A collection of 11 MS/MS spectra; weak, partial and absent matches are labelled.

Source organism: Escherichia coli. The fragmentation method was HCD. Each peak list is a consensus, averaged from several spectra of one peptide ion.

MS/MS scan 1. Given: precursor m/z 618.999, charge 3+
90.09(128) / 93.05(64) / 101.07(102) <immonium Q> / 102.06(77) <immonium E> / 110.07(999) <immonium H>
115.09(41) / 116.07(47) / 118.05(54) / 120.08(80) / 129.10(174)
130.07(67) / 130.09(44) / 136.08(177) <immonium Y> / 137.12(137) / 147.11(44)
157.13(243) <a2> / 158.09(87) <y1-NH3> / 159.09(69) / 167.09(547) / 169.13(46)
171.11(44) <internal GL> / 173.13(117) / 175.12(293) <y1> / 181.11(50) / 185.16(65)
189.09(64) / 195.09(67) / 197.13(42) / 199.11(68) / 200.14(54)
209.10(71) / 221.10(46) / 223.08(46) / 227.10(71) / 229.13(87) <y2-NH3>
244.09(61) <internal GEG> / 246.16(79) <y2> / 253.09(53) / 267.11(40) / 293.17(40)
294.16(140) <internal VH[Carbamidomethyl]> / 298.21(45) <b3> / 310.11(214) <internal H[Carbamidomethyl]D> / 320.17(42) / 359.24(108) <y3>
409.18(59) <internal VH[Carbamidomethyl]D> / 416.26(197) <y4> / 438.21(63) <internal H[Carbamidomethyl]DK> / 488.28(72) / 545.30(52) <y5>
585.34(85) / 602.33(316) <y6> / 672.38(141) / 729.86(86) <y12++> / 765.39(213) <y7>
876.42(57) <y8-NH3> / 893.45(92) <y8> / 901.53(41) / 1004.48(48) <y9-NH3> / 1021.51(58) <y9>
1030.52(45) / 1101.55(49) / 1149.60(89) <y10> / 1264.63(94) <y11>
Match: IAIVH[Carbamidomethyl]DKQQYGEGLAR [75%]; alternatively [Carbamidomethyl]-IAIVHDKQQYGEGLAR [15%]

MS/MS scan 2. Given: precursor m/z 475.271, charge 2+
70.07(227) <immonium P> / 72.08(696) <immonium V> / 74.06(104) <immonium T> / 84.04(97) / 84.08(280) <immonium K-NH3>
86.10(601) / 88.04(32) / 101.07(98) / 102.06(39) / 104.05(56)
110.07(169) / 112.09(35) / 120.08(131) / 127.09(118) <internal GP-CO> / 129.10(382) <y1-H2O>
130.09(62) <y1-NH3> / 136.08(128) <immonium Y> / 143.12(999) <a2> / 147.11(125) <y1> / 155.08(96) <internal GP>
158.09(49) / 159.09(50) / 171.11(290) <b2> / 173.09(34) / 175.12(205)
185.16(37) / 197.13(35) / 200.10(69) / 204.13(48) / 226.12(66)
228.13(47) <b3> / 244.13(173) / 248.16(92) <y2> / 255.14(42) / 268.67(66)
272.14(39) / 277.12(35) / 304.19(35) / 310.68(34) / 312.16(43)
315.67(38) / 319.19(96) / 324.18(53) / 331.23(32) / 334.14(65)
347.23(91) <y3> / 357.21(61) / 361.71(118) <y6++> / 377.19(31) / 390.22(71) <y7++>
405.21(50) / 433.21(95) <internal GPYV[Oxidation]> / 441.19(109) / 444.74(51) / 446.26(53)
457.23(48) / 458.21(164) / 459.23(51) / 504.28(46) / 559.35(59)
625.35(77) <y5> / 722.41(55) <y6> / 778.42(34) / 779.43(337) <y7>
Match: AVGPYV[Oxidation]VTK [99%]

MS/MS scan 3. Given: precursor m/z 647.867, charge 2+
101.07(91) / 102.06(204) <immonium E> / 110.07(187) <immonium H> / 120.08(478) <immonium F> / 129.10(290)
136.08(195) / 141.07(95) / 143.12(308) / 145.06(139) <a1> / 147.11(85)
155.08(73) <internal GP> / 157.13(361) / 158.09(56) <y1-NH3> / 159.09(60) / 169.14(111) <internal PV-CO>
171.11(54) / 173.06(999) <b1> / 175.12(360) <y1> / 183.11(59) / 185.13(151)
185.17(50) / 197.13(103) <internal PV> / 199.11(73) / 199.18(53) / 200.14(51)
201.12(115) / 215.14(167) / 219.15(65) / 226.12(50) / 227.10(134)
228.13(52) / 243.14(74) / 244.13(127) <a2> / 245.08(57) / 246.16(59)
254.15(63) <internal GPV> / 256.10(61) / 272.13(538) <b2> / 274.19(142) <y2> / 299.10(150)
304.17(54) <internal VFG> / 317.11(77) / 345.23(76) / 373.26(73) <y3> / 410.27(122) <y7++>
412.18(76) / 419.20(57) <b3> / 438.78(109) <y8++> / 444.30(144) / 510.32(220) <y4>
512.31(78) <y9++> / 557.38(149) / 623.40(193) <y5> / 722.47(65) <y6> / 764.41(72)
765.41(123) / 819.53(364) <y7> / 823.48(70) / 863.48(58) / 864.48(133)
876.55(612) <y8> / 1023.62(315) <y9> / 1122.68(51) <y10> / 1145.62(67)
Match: [Carbamyl]-EVFGPVLHVVR [99%]

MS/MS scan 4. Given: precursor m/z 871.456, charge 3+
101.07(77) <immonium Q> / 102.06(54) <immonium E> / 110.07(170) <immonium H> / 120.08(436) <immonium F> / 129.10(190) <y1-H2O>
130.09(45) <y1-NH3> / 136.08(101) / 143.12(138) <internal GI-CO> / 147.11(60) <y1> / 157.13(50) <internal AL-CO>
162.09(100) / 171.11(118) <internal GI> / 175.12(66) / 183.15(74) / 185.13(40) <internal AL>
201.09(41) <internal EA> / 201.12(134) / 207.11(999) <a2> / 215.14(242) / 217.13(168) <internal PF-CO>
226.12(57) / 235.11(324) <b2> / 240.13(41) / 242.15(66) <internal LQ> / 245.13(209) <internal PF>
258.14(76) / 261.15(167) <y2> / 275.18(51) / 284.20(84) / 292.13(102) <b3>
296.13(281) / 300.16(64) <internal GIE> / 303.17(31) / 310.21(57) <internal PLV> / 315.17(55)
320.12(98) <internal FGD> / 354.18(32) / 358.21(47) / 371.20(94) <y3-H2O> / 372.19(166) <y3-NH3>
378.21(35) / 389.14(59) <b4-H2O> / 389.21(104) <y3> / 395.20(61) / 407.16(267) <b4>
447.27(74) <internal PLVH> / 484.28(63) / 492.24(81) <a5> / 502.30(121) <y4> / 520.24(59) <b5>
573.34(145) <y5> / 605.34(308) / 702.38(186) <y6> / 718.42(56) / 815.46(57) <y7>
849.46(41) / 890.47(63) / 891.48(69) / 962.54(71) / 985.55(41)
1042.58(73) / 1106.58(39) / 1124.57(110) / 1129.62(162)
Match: SFGDIPLVHGMPFVSGVGIEALQNK [90%]

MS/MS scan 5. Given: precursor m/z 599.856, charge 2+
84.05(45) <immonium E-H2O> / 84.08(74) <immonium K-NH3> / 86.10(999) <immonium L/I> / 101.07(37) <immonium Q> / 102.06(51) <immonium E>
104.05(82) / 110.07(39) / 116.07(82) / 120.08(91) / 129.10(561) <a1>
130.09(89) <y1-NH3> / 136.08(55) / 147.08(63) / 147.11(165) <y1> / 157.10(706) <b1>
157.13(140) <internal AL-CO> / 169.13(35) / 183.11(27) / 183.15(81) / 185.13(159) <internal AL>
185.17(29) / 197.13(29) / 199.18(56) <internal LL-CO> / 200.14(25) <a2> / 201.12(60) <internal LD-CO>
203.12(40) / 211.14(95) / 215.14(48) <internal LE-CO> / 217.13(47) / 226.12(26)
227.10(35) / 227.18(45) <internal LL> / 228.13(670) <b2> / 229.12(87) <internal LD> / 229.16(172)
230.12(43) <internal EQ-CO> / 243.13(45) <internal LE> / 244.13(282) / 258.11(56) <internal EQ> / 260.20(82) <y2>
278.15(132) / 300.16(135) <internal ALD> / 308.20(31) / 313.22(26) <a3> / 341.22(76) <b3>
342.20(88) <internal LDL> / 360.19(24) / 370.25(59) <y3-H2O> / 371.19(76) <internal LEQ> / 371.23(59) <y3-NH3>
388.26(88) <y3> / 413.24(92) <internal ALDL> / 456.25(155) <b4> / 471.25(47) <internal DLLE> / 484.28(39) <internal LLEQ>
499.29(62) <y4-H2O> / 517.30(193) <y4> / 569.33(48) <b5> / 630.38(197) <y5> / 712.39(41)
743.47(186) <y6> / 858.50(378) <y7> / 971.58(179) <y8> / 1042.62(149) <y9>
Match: [Carbamyl]-LALDLLEQIK [99%]

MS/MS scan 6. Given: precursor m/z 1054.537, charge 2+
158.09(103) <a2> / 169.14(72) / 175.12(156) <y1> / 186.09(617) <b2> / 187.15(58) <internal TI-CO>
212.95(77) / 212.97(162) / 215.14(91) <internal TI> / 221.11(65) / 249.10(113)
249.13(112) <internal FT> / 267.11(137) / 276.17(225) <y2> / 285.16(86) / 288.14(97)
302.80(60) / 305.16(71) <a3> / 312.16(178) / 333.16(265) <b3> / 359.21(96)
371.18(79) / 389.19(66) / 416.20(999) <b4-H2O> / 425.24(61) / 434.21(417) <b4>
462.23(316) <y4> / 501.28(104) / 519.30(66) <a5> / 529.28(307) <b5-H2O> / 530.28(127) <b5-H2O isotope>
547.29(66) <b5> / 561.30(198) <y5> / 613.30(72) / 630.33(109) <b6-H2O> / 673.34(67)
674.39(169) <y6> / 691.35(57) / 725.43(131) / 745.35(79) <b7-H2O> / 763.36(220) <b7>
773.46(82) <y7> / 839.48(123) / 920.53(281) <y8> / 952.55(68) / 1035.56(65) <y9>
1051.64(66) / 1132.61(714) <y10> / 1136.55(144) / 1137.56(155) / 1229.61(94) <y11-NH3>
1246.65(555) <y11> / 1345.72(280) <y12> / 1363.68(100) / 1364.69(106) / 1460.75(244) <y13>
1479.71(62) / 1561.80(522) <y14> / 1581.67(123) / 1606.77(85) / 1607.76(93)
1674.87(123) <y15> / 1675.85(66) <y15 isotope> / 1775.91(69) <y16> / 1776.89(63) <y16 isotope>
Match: [Carbamidomethyl]-AGFTITDVNPDFVIVGETR [99%]

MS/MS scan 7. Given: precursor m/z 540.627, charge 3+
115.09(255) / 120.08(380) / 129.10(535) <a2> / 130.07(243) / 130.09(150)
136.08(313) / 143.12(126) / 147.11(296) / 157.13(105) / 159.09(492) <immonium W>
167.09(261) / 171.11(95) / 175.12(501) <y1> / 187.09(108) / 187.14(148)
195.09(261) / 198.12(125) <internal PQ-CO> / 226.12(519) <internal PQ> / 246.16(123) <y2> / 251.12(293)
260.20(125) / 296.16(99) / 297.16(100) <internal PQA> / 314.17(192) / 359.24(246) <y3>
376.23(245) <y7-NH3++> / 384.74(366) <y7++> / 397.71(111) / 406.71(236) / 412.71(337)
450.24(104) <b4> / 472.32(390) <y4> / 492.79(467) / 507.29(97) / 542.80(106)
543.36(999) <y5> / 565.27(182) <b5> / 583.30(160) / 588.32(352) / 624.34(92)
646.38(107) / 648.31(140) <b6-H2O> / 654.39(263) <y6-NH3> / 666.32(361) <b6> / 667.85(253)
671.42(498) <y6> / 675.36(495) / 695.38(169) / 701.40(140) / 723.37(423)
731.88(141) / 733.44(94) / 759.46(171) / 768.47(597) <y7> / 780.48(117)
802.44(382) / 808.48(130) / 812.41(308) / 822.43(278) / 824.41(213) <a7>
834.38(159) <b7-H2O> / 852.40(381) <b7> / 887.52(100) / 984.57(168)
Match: GVVH[Carbamidomethyl]DTWPQALIAR [55%]; alternatively [Carbamidomethyl]-GVVHDTWPQALIAR [40%]

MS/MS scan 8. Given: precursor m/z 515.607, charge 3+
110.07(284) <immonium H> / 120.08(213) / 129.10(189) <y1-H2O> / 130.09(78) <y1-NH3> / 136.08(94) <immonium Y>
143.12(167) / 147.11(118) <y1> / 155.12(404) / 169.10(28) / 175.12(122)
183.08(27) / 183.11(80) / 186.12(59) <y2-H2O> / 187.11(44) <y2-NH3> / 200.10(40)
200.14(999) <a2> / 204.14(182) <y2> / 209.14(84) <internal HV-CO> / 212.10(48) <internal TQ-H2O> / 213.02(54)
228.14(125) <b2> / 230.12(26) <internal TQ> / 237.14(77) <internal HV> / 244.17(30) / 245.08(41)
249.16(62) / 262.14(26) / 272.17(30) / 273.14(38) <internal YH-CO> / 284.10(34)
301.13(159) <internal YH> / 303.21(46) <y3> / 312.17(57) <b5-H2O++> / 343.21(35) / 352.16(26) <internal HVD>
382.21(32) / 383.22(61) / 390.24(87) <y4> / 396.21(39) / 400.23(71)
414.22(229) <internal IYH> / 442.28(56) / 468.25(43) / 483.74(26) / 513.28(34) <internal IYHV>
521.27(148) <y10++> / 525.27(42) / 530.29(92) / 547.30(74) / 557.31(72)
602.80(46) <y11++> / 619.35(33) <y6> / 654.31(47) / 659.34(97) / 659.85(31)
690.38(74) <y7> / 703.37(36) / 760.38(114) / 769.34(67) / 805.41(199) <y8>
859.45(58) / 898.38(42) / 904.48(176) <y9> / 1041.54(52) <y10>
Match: [Carbamidomethyl]-GIIYHVDATQSVGK [99%]

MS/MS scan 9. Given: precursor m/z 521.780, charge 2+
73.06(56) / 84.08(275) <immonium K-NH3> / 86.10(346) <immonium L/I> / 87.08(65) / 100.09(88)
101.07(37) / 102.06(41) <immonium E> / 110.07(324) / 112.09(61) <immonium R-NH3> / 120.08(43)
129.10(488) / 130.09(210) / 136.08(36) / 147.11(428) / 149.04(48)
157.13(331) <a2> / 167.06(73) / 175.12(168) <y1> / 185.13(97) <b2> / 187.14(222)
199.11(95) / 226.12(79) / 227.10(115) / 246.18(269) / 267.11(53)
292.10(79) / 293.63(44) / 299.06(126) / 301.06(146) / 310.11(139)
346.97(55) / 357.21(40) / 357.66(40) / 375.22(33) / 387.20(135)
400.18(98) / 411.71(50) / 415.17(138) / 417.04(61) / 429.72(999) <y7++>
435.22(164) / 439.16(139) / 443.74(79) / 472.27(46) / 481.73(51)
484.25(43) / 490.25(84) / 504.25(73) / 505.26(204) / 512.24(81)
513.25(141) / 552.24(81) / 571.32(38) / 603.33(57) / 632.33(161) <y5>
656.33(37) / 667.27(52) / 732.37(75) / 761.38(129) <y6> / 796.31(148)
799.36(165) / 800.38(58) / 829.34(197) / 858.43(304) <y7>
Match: ALPEEEKAR [99%]

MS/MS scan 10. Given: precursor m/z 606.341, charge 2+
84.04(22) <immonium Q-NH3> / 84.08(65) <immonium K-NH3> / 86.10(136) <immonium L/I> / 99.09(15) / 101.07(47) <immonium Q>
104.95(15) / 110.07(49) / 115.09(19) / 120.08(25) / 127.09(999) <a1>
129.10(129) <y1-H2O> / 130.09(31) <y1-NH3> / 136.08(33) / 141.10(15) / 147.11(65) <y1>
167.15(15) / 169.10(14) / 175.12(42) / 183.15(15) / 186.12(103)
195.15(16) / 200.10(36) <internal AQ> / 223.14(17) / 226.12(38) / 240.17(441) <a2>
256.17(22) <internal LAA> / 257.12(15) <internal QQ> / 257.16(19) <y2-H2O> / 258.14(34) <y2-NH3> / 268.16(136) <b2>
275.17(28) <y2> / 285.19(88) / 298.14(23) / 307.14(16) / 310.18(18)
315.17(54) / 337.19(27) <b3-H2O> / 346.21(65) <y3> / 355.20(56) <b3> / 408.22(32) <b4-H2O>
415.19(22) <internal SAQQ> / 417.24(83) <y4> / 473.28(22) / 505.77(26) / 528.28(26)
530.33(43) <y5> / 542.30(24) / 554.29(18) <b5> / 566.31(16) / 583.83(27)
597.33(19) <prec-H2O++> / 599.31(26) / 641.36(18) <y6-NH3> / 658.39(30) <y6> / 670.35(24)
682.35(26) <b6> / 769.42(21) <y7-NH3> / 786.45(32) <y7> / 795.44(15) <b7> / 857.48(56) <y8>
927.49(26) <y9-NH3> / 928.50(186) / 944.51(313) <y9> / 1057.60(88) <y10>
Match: [Carbamidomethyl]-PLSAQQLAAQK [99%]

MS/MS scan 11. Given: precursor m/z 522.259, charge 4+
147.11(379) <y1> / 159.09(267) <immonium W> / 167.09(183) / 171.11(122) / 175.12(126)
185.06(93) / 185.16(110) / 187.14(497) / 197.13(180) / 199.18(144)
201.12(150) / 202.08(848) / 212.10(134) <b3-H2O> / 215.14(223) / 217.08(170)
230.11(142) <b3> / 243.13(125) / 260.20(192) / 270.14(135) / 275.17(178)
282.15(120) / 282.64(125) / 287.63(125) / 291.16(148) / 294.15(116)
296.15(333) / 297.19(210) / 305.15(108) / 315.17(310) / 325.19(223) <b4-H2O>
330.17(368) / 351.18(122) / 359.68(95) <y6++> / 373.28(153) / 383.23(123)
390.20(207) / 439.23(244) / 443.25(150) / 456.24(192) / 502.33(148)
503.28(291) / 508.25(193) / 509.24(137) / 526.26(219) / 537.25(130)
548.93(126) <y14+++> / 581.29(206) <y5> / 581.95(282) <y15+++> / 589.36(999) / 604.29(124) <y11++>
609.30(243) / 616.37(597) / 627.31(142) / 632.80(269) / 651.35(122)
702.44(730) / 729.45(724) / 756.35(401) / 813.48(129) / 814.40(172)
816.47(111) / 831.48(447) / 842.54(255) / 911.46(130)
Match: GATIVGH[Carbamidomethyl]WPTAGYHFEASK [75%]; alternatively GATIVGHWPTAGYH[Carbamidomethyl]FEASK [15%]